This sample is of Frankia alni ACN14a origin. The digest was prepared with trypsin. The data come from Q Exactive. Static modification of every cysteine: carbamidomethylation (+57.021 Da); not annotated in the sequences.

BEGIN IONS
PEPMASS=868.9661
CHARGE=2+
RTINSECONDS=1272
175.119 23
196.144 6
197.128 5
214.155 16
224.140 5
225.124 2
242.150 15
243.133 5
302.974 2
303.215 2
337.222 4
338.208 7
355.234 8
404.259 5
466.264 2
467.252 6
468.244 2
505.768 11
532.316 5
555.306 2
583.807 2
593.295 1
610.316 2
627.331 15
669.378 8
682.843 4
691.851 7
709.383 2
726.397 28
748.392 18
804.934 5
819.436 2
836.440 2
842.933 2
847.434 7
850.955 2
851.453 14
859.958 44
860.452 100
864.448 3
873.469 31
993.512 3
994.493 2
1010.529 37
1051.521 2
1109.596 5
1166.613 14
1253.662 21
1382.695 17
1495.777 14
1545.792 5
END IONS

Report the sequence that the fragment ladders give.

The precursor has m/z 868.9661 and charge 2+, which gives a neutral mass of 1735.918 Da.

The y ladder begins at 19.018 (water plus a proton) and is read from the C-terminus:
y1 175.119: +156.101 = R
y2 303.215: +128.096 = K
y3 404.259: +101.044 = T
y4 532.316: +128.057 = Q
y5 669.378: +137.062 = H
y6 726.397: +57.019 = G
y7 873.469: +147.072 = F
y8 1010.529: +137.060 = H
y9 1109.596: +99.067 = V
y10 1166.613: +57.017 = G
y11 1253.662: +87.049 = S
y12 1382.695: +129.033 = E
y13 1495.777: +113.082 = L/I
Gap between the last y ion and the whole peptide (MH+): 241.15 = tentatively L/I + Q, order unknown

The b ions, taken from the N-terminus, build up from a proton (1.007):
b2 242.150: +241.143 = tentatively L/I + Q, order unknown
b3 355.234: +113.084 = L/I
b? 864.448: +509.214 = a stretch of undetermined residues

Reading, N- to C-terminus: [241.143 Da]LESGVHFGHQTKR (unresolved stretches are given as masses). Any L could be I.

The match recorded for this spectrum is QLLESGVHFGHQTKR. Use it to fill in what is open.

QL accounts for the 241.143 gap (calc. 241.143).
The peptide's calculated mass is 1735.912 Da.

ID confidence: 99%
Peak assignments: 175.119: y1, 303.215: y2, 404.259: y3, 532.316: y4, 669.378: y5, 726.397: y6, 873.469: y7, 1010.529: y8, 505.768: y8^2, 1109.596: y9, 555.306: y9^2, 1166.613: y10, 583.807: y10^2, 1253.662: y11, 627.331: y11^2, 1382.695: y12, 691.851: y12^2, 1495.777: y13, 748.392: y13^2, 804.934: y14^2, 242.150: b2, 355.234: b3, 864.448: b8, 682.843: y12-H2O^2, 224.140: b2-H2O, 225.124: b2-NH3, 337.222: b3-H2O, 338.208: b3-NH3, 466.264: b4-H2O, 467.252: b4-NH3, 610.316: b6-H2O, 709.383: b7-H2O, 847.434: b8-NH3, 993.512: b9-H2O, 994.493: b9-NH3, 1051.521: b10-NH3, 1545.792: b14-NH3, 214.155: a2, 859.958: prec-H2O^2, 860.452: prec-NH3^2, 243.133: int(LE)